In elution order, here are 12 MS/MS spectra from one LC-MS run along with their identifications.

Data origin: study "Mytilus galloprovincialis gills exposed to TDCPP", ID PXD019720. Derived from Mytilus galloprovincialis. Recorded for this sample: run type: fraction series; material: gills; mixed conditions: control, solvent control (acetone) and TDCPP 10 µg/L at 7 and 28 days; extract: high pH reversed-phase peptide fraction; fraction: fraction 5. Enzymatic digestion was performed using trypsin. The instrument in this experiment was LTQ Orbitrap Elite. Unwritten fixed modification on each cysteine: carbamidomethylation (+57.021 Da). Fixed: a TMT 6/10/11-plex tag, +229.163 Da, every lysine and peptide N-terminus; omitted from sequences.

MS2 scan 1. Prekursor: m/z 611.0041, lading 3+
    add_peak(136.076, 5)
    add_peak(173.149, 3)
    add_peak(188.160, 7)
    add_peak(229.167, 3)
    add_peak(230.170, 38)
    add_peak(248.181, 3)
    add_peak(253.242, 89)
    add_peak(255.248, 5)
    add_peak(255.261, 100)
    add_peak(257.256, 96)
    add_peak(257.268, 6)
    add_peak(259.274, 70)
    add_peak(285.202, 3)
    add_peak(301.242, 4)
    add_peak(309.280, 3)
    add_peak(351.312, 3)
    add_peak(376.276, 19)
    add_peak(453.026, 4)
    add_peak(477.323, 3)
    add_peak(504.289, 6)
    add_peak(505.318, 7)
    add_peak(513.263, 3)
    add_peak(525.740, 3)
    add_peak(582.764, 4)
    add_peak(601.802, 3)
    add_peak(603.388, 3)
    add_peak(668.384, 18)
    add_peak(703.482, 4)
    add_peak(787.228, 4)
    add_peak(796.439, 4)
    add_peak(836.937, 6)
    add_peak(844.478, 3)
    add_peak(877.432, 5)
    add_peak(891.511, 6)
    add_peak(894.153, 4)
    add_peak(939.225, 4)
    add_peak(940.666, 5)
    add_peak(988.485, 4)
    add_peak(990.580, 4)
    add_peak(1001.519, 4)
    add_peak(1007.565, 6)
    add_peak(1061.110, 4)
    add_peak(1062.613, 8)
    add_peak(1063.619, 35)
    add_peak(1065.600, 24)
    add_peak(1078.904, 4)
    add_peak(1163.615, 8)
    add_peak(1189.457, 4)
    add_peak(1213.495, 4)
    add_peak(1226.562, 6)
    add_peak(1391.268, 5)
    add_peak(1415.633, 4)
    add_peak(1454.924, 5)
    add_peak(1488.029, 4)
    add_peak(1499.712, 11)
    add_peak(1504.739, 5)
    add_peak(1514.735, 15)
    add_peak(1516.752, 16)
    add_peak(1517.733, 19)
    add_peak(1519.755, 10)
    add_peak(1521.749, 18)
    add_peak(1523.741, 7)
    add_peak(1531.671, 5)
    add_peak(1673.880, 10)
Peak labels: 136.076 = imm. Y | 230.170 = intact tag | 376.276 = y1 | 505.318 = y2 | 668.384 = y3 | 703.482 = a3 | 796.439 = y4 | 891.511 = b4 | 1163.615 = b7 | 1226.562 = y9-H2O
Hits:
1. KGSCGSQYEK | 0.90

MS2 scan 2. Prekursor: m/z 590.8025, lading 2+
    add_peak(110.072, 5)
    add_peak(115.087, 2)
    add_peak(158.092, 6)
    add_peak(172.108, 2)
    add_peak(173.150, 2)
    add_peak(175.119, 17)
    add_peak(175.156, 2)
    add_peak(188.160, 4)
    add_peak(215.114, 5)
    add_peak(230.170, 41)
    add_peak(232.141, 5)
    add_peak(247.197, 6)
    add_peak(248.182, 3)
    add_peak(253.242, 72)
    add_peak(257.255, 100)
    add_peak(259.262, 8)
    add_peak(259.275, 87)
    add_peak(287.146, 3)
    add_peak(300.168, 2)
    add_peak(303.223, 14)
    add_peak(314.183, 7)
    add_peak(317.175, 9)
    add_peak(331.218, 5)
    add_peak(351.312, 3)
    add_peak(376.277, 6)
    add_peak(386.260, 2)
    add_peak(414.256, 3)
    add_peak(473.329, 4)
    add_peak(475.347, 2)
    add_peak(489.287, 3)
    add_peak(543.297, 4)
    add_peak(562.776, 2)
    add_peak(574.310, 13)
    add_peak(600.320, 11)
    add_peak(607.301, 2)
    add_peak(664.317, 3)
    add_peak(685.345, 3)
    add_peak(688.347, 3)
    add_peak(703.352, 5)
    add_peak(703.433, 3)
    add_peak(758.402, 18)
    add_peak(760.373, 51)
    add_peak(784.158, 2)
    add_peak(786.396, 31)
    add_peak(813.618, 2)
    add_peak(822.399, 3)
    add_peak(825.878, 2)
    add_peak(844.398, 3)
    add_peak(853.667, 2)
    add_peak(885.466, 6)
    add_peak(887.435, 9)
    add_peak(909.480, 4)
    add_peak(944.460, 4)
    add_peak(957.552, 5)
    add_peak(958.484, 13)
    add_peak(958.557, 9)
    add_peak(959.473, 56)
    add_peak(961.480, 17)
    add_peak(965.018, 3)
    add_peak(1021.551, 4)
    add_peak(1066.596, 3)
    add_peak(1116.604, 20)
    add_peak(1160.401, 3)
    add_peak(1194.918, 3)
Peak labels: 158.092 = y1-NH3 | 175.119 = y1 | 215.114 = y2-NH3 | 230.170 = intact tag | 232.141 = y2 | 303.223 = a1 | 314.183 = y3-NH3 | 331.218 = b1 | 414.256 = b2-CH4SO | 543.297 = b3-CH4SO | 574.310 = y5 | 600.320 = b4-CH4SO | 607.301 = b3 | 664.317 = b4 | 685.345 = y6-H2O | 703.352 = y6 | 786.396 = b5-CH4SO | 885.466 = b6-CH4SO
Hits:
1. TM(+15.99)EGWVGR | 0.90

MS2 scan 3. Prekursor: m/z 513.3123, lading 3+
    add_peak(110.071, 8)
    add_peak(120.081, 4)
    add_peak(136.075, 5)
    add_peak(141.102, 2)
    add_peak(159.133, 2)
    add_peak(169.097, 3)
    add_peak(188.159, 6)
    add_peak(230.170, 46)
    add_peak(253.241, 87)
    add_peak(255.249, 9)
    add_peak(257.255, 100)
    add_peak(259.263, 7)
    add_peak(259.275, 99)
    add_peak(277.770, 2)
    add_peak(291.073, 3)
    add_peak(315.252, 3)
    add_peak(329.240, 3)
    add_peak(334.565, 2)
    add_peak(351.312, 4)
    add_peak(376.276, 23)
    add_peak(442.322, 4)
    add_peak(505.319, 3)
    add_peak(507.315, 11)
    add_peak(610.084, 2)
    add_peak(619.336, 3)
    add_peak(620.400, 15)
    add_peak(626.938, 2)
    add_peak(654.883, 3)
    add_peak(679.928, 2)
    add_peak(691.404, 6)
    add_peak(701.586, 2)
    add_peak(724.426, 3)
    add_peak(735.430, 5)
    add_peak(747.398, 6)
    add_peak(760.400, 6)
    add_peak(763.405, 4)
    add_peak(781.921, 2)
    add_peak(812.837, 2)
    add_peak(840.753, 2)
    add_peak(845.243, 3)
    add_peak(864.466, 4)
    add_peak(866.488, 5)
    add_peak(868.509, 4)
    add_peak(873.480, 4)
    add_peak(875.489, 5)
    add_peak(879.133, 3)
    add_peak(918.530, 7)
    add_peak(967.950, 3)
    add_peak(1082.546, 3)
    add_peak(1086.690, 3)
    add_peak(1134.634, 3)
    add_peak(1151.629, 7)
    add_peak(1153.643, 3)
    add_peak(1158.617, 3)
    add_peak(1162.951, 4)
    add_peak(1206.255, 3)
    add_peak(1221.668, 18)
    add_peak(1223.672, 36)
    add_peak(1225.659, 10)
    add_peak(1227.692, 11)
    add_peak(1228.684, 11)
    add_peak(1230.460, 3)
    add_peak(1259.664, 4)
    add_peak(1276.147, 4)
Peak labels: 230.170 = intact tag | 376.276 = y1 | 507.315 = y2 | 620.400 = y3 | 735.430 = y4 | 864.466 = y5 | 918.530 = b4
Hits:
1. SKEDIMK | 0.90

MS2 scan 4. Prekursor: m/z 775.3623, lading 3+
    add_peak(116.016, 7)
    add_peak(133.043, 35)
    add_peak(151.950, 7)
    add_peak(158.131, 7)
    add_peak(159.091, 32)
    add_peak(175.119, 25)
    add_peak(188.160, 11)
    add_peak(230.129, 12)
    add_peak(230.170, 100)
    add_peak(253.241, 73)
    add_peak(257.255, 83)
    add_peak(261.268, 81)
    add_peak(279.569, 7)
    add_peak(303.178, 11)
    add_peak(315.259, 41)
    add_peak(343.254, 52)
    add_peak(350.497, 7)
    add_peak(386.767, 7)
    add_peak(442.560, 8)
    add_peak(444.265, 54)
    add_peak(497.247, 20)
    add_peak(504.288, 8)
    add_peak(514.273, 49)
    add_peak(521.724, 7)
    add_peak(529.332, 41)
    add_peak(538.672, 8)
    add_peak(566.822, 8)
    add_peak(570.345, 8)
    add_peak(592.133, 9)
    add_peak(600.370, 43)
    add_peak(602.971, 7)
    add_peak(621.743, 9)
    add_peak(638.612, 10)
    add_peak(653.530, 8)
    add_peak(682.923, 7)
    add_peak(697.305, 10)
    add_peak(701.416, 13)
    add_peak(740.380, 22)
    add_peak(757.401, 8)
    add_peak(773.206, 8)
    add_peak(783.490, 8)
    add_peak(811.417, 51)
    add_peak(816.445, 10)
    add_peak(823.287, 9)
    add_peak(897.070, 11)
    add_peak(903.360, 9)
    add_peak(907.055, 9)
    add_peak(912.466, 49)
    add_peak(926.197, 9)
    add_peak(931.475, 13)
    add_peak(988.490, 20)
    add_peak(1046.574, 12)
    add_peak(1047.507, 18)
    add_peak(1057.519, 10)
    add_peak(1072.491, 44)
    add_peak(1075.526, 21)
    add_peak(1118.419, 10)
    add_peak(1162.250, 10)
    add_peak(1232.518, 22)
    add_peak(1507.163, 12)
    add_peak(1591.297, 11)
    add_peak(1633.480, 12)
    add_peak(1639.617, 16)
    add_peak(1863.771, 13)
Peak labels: 133.043 = imm. C(cam) | 159.091 = imm. W | 175.119 = y1 | 230.170 = intact tag | 303.178 = y2 | 315.259 = a1 | 343.254 = b1 | 497.247 = y4-NH3 | 514.273 = y4 | 529.332 = b2 | 600.370 = b3 | 697.305 = y12(2+) | 701.416 = b4 | 740.380 = y6-NH3 | 757.401 = y6 | 811.417 = y7-NH3 | 816.445 = b5 | 912.466 = y8-NH3 | 931.475 = b6 | 988.490 = b7 | 1057.519 = b8-H2O | 1072.491 = y9-NH3 | 1075.526 = b8 | 1232.518 = y10-NH3
Hits:
1. IWATDDGSCCTASRPNQR | 0.99

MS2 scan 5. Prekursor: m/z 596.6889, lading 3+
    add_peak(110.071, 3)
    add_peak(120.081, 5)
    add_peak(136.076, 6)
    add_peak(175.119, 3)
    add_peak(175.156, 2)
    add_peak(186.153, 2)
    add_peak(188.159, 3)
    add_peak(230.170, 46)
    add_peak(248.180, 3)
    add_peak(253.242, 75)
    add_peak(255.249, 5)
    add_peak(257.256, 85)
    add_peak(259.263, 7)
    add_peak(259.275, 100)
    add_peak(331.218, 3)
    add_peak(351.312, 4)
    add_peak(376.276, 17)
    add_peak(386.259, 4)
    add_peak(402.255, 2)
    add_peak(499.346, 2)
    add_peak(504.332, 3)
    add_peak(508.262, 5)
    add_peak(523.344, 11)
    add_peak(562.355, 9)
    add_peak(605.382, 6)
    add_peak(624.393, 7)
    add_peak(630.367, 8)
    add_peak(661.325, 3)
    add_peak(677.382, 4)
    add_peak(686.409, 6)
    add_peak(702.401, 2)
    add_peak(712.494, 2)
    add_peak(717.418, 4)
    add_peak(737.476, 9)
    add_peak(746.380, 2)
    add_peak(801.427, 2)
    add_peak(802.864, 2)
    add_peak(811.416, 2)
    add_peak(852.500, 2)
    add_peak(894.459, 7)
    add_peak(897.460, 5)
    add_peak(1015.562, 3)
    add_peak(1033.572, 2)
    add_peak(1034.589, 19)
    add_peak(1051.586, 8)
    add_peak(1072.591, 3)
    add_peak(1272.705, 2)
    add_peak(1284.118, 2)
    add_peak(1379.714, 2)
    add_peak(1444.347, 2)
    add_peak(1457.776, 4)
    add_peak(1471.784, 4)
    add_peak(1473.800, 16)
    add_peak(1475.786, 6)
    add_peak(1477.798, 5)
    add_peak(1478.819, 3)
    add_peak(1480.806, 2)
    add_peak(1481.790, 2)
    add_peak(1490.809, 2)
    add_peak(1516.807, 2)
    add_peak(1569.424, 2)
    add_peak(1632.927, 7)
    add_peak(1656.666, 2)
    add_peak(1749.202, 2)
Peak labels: 120.081 = imm. F | 136.076 = imm. Y | 230.170 = intact tag | 331.218 = a1 | 376.276 = y1 | 523.344 = y2 | 624.393 = y3 | 737.476 = y4 | 852.500 = y5 | 1015.562 = y6 | 1033.572 = b5-H2O | 1051.586 = b5 | 1072.591 = y7
Hits:
1. EKGYDLTFK | 0.90

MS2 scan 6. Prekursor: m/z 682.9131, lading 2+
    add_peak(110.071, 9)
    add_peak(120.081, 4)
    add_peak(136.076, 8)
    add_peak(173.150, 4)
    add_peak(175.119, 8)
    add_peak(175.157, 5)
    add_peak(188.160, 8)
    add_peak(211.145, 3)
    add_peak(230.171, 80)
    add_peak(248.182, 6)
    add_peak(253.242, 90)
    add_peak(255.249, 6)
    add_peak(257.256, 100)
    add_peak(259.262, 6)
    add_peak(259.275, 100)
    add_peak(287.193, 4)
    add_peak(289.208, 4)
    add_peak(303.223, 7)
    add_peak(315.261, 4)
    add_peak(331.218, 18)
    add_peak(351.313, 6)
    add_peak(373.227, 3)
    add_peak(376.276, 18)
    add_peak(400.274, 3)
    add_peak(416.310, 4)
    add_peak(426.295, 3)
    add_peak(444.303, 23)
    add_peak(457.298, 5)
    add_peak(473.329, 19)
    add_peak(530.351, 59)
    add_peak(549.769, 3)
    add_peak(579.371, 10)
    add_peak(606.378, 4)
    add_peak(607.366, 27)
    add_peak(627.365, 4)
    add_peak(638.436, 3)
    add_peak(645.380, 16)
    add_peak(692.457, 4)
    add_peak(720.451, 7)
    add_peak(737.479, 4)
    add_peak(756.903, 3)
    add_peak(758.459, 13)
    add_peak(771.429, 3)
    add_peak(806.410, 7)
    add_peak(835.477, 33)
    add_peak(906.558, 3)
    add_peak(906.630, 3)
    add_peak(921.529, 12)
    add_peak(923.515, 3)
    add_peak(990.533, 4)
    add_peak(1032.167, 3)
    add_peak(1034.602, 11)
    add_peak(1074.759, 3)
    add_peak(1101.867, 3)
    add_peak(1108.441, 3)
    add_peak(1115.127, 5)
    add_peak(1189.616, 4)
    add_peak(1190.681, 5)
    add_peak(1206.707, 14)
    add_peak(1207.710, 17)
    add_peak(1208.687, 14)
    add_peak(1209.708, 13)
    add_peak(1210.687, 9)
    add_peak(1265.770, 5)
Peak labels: 136.076 = imm. Y | 230.171 = intact tag | 303.223 = a1 | 331.218 = b1 | 376.276 = y1 | 416.310 = a2 | 426.295 = b2-H2O | 444.303 = b2 | 473.329 = y2 | 530.351 = y3 | 579.371 = a3 | 607.366 = b3 | 627.365 = y4-H2O | 645.380 = y4 | 692.457 = a4 | 720.451 = b4 | 758.459 = y5 | 835.477 = b5 | 921.529 = y6 | 1034.602 = y7
Hits:
1. TLYIDGPK | 0.99

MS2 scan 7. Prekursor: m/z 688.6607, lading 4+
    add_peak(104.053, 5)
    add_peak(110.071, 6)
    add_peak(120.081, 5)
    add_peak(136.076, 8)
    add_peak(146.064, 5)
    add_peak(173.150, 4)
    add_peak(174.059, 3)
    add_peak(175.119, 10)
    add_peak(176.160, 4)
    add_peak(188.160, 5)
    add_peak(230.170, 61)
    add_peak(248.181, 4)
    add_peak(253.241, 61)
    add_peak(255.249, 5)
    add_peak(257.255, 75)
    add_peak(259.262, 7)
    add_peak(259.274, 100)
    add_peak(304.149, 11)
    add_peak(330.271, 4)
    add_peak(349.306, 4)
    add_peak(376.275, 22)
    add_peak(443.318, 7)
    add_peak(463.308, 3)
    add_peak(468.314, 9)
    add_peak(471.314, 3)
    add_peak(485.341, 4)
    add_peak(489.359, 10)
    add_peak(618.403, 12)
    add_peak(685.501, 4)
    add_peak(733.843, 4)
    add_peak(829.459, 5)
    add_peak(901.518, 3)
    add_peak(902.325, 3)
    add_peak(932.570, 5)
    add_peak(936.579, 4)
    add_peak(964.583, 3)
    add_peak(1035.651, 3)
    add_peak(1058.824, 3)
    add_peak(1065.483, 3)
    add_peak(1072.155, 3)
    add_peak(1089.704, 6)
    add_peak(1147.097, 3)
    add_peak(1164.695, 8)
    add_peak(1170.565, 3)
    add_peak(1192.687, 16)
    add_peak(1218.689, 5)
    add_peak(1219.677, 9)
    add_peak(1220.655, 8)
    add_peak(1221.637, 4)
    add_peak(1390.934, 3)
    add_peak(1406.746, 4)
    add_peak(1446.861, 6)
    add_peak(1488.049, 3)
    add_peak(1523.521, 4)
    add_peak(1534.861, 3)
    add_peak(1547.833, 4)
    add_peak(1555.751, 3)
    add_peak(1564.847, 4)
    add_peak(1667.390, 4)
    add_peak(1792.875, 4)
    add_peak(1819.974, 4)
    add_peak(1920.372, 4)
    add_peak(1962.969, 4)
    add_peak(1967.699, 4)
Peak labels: 230.170 = intact tag | 376.275 = y1 | 468.314 = b2-NH3 | 485.341 = b2 | 489.359 = y2 | 618.403 = y3 | 936.579 = a7 | 964.583 = b7 | 1089.704 = y5 | 1164.695 = a9 | 1192.687 = b9 | 1446.861 = y8
Hits:
1. VRPPPSTVEIEEVNKEIK | 0.90

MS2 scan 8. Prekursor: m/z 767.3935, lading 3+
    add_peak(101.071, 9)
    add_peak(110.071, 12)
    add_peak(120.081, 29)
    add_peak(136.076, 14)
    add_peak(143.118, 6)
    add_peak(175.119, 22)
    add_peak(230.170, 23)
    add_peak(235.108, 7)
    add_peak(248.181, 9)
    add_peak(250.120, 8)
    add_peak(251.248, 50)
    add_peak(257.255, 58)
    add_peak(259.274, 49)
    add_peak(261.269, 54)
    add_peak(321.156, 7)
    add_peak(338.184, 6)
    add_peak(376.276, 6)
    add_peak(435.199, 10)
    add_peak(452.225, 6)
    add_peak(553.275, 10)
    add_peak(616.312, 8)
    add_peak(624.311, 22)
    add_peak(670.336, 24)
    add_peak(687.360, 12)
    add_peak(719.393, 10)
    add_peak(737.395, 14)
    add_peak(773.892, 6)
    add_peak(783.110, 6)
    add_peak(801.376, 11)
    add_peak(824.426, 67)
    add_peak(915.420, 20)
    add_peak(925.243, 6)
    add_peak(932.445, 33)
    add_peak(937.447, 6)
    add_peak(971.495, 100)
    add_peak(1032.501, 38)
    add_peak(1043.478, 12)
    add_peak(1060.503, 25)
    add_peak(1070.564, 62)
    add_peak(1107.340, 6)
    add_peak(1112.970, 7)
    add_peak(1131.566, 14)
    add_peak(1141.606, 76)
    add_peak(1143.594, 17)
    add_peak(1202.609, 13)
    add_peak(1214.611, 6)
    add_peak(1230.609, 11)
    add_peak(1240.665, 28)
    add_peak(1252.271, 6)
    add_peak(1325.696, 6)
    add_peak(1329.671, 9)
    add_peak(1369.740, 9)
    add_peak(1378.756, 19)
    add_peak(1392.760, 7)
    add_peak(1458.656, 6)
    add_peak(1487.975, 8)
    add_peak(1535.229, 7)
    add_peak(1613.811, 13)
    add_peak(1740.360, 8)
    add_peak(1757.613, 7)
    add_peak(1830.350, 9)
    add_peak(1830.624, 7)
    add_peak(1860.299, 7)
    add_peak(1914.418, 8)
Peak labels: 101.071 = imm. Q | 120.081 = imm. F | 136.076 = imm. Y | 175.119 = y1 | 230.170 = intact tag | 235.108 = internal-FS | 321.156 = y2-NH3 | 338.184 = y2 | 435.199 = y3-NH3 | 452.225 = y3 | 553.275 = y4 | 624.311 = y5 | 670.336 = b4-NH3 | 687.360 = b4 | 737.395 = y6 | 801.376 = b5-NH3 | 824.426 = y7 | 915.420 = b6-NH3 | 932.445 = b6 | 971.495 = y8 | 1043.478 = b7-NH3 | 1060.503 = b7 | 1070.564 = y9 | 1141.606 = y10 | 1202.609 = a9 | 1230.609 = b9 | 1240.665 = y11 | 1329.671 = b10 | 1613.811 = y14
Hits:
1. GREDMNQVAVFSLATNYR | 0.99

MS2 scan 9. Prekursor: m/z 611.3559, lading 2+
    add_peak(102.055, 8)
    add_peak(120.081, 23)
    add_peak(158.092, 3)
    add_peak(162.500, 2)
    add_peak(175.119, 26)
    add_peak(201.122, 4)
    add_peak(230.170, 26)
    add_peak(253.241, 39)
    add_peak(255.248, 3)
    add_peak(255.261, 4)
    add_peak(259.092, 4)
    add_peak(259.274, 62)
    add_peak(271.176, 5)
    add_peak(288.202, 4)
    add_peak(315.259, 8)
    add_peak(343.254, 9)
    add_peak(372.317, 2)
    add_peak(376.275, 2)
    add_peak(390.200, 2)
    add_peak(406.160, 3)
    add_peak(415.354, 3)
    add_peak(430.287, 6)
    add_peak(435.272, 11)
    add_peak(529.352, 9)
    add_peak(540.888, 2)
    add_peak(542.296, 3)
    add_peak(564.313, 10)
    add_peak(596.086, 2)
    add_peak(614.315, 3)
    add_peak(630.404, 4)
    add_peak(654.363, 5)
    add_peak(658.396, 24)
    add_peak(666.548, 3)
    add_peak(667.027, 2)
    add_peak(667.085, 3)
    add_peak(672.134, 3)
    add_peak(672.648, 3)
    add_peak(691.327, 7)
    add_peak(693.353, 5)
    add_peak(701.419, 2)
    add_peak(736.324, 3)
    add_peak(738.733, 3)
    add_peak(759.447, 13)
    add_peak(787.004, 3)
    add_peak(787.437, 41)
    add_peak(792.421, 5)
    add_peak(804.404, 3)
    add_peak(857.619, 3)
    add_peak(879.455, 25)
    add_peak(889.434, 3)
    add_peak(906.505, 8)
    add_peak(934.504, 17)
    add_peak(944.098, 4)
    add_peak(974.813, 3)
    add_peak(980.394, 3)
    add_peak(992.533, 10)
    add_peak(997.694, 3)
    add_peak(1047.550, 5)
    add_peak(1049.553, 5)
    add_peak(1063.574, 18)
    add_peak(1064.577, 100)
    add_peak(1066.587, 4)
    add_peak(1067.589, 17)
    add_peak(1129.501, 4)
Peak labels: 102.055 = imm. E | 120.081 = imm. F | 158.092 = y1-NH3 | 175.119 = y1 | 230.170 = intact tag | 271.176 = y2-NH3 | 288.202 = y2 | 315.259 = a1 | 343.254 = b1 | 390.200 = internal-EFL | 406.160 = internal-EEF | 430.287 = b2 | 435.272 = y3 | 529.352 = b3 | 564.313 = y4 | 630.404 = a4 | 658.396 = b4 | 693.353 = y5 | 759.447 = a5 | 787.437 = b5 | 792.421 = y6 | 879.455 = y7 | 906.505 = a6 | 934.504 = b6
Hits:
1. LSVEEFLR | 0.99

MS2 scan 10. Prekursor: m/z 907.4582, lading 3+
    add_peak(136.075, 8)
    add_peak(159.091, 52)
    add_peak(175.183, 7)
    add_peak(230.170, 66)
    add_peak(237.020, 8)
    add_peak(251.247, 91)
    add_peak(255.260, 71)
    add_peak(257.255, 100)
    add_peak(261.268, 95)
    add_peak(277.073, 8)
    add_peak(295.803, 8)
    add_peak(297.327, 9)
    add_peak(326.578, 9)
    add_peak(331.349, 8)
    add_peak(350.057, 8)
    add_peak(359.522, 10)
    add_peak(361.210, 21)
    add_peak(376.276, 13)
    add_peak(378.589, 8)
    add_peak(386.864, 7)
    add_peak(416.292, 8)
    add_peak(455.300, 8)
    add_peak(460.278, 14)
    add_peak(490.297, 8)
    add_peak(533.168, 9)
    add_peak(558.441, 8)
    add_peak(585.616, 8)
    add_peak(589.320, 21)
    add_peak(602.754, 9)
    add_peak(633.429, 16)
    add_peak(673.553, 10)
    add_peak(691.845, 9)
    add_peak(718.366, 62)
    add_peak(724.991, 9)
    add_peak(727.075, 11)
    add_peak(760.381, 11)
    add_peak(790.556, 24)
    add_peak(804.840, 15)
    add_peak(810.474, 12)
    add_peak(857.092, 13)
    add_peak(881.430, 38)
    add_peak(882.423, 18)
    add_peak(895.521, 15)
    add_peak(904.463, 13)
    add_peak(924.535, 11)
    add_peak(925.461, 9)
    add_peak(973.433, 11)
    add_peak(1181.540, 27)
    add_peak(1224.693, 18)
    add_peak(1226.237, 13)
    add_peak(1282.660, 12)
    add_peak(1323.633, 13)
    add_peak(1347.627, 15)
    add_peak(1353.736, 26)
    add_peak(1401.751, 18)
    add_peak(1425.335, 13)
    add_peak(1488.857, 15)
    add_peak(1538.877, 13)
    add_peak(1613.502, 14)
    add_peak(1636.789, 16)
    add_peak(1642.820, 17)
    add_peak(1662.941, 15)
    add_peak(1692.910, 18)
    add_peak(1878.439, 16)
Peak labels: 136.075 = imm. Y | 159.091 = imm. W | 230.170 = intact tag | 361.210 = b1 | 376.276 = y1 | 460.278 = b2 | 589.320 = b3 | 718.366 = b4 | 790.556 = y3 | 881.430 = b5 | 1181.540 = b7 | 1224.693 = y7 | 1353.736 = y8
Hits:
1. MVEEYWNWEGDFDGKK | 0.99

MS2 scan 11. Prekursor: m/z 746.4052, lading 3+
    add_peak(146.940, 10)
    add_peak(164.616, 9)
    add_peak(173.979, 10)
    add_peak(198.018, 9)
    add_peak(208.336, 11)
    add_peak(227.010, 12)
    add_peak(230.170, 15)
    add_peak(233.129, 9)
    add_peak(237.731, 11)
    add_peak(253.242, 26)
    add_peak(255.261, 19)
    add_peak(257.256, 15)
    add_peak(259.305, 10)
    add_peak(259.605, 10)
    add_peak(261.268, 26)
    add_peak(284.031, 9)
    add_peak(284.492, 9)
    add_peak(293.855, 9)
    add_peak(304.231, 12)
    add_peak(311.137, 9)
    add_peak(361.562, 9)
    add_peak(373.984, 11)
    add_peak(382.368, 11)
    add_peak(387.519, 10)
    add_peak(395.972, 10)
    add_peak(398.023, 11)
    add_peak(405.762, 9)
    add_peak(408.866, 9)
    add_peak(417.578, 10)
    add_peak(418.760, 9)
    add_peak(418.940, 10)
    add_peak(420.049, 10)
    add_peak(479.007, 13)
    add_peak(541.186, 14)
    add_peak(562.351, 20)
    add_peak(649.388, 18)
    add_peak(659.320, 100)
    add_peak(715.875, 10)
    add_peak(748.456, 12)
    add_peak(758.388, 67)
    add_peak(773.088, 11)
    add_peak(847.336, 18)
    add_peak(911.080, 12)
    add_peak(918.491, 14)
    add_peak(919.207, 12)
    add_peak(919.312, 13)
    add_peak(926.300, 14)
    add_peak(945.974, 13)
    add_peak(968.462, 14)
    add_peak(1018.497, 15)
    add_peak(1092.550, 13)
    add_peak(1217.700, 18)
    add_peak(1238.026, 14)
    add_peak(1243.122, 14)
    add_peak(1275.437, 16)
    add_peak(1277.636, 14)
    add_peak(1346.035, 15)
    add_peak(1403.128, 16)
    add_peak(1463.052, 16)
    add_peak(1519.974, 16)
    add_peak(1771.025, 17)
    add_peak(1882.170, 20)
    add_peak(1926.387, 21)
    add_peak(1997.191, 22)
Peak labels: 230.170 = intact tag | 562.351 = y2 | 649.388 = y3 | 659.320 = b4 | 748.456 = y4 | 758.388 = b5 | 1018.497 = b7
Hits:
1. GQEDVPYQPFVVSWK | 0.90

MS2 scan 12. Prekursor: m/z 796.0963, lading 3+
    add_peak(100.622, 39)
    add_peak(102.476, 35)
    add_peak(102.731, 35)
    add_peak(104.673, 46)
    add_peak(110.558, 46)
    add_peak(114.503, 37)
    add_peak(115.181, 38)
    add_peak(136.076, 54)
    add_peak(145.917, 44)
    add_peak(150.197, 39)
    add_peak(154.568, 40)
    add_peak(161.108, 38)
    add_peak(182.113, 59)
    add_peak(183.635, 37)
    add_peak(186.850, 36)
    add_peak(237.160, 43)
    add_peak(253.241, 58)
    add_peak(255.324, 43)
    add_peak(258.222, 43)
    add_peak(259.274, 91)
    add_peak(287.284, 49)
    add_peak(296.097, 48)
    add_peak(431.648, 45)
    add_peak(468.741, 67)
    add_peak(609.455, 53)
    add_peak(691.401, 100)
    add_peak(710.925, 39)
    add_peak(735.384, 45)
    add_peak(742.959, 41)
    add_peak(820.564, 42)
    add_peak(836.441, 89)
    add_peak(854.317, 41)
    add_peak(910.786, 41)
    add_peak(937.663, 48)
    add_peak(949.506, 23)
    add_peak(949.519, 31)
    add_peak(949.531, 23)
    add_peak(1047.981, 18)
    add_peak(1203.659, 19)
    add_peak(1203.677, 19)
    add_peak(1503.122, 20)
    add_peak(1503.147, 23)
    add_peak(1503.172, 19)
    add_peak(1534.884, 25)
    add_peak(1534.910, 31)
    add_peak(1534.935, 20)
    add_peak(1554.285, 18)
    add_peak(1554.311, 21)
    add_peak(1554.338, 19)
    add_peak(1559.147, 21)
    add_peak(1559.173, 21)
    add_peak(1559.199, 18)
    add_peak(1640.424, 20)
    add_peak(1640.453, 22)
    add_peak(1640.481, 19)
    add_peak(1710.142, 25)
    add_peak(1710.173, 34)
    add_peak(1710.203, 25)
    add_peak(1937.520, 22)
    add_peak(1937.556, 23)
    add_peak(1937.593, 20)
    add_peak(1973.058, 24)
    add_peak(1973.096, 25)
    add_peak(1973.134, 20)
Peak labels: 136.076 = imm. Y | 691.401 = y4 | 735.384 = b4 | 836.441 = b5 | 949.519 = b6
Hits:
1. DNYITILYQNVEPSMK | 0.90